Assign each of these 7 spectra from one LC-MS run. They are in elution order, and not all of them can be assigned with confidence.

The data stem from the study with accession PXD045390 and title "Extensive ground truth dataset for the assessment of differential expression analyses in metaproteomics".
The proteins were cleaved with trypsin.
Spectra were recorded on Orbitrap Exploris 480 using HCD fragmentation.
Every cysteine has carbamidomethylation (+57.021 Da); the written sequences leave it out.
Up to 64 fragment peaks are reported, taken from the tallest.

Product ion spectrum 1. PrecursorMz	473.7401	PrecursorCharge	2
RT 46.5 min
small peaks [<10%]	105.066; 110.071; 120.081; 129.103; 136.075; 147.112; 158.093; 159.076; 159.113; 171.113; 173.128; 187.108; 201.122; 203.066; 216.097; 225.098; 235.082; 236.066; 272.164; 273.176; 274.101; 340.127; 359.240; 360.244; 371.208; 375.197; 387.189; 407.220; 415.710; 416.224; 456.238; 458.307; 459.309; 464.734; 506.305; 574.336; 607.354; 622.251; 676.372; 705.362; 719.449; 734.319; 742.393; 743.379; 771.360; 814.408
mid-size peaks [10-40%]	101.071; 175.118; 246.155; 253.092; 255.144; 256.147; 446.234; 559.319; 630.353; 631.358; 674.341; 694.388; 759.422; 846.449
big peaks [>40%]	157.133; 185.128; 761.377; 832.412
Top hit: DHSTALFR
Match confidence: 85%
Identified fragments:
H immonium 110.07
F immonium 120.08
y1-NH3 158.09
y1 175.12
a2 225.10
b2-H2O 235.08
b2 253.09
b3 340.13
y7-H2O++ 407.22
y7++ 416.22
p-H2O++ 464.73
y4 506.31
y5 607.35
y6-H2O 676.37
y6 694.39
y7-NH3 814.41
Probable co-eluting peptide: IASDIAEAR (2+, m/z 473.25): b2 185.13, y2 246.16, y3 375.20, b4 387.19, y4 446.23, y5 559.32, y6 674.34, y7 761.38, y8 832.41

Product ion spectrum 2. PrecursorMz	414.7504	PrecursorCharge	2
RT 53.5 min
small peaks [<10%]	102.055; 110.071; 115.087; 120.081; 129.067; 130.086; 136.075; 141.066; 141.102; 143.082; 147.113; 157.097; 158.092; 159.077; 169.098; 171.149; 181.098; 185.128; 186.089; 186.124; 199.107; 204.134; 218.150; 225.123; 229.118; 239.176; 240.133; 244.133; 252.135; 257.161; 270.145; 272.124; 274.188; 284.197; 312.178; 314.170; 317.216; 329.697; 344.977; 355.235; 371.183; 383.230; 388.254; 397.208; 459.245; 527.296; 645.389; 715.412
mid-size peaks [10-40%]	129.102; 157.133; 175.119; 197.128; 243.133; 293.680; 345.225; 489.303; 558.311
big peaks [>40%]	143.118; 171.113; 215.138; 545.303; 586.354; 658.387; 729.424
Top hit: VALEAAVR
Match confidence: 85%
Identified fragments:
E immonium 102.06
internal AA-CO 115.09
internal AA 143.08
a2 143.12
internal AL-CO 157.13
y1-NH3 158.09
b2 171.11
y1 175.12
internal AL 185.13
internal LE-CO 215.14
internal LE-H2O 225.12
internal LE 243.13
y2-NH3 257.16
internal EAA 272.12
y2 274.19
b3 284.20
internal ALE 314.17
y6++ 329.70
y3 345.23
y5-H2O 527.30
y5 545.30
y6 658.39
y7 729.42

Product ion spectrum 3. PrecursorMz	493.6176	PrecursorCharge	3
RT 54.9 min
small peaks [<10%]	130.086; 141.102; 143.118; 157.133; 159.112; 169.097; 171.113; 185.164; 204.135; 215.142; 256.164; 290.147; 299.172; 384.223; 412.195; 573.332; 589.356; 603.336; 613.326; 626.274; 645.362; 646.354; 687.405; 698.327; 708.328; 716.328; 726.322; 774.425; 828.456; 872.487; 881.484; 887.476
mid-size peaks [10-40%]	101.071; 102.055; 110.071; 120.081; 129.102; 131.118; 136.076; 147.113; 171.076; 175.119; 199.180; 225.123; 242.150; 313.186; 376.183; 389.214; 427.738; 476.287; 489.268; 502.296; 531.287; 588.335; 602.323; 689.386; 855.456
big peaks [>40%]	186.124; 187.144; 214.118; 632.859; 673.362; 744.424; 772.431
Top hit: TIGVRPEHLTLSR
Match confidence: 25%
Identified fragments:
E immonium 102.06
H immonium 110.07
y1 175.12
a2 187.14
b2 215.14
y4 476.29
b9++ 502.30
y5 589.36
y11++ 632.86
y7 855.46
b8-H2O 872.49
Probable co-eluting peptide: LQGVVINDK (2+, m/z 493.29): y1 147.11, b2 242.15, b3 299.17, y3 376.18, y4 489.27, y5 588.34, y6 687.41, y7 744.42

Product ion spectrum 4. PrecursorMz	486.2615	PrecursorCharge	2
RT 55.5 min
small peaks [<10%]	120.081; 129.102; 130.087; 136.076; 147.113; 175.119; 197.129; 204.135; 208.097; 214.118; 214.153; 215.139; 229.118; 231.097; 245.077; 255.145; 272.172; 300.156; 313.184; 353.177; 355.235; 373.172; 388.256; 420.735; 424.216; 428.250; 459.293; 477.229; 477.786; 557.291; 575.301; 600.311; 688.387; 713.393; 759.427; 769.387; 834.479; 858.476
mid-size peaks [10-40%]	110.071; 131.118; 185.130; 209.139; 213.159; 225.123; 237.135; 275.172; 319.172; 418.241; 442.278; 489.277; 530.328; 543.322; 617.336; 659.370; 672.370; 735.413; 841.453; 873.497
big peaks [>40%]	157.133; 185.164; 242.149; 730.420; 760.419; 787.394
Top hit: AIDETGLPR
Match confidence: 95%
Identified fragments:
a2 157.13
y1 175.12
b2 185.13
y2-NH3 255.15
y2 272.17
b3 300.16
y4 442.28
y5 543.32
y6 672.37
y7-H2O 769.39
y7 787.39
Probable co-eluting peptide: VLTEAAIAGK (2+, m/z 486.79): y1 147.11, y2 204.14, b2 213.16, y3 275.17, y4 388.26, y5 459.29, y6 530.33, y7 659.37, y8 760.42

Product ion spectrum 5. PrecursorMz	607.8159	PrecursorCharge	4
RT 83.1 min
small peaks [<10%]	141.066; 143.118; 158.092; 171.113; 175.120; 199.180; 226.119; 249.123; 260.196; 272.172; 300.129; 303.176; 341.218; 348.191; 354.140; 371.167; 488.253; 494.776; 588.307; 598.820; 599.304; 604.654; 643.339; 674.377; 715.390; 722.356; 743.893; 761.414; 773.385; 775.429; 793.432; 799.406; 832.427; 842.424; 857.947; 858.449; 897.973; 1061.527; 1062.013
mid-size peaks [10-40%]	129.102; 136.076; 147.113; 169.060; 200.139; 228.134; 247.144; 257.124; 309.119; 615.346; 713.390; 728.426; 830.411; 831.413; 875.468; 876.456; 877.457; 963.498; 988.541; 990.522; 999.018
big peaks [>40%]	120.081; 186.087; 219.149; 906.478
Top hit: FVANANPEVVEAERDRLEELK
Match confidence: 90%
Identified fragments:
F immonium 120.08
y1-H2O 129.10
internal VA-CO 143.12
y1 147.11
internal AN-CO 158.09
internal VA 171.11
internal AN 186.09
a2 219.15
b2 247.14
internal ANA 257.12
y2 260.20
internal NAN 300.13
internal ANAN 371.17
y15+++ 604.65
y12++ 743.89
y13++ 793.43
y14++ 857.95
y14++ isotope 858.45
y15-NH3++ 897.97
y15++ 906.48
y16++ 963.50
y17++ 999.02
Probable co-eluting peptide: RALSVADYLGGQGIDQR (3+, m/z 606.99): y1 175.12, y2 303.18, y5 588.31, b7 713.39, y7 773.39, y8 830.41, b8 876.46

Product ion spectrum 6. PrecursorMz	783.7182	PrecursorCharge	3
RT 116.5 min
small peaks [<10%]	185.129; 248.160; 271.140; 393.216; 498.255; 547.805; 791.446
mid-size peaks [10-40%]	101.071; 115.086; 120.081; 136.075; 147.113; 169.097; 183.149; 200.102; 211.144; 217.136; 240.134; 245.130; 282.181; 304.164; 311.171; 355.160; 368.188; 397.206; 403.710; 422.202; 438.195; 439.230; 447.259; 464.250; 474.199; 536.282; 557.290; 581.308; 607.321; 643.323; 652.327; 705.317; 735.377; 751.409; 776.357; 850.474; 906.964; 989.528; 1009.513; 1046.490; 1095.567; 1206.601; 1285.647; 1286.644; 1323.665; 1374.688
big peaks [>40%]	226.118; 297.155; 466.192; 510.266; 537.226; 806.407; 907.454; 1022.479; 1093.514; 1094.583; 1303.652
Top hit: no peptide assigned

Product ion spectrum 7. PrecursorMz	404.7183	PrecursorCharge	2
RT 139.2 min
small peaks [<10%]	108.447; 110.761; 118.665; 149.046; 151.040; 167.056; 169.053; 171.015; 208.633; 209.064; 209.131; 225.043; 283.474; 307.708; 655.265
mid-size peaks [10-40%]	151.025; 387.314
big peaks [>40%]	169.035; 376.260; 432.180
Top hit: no reliable match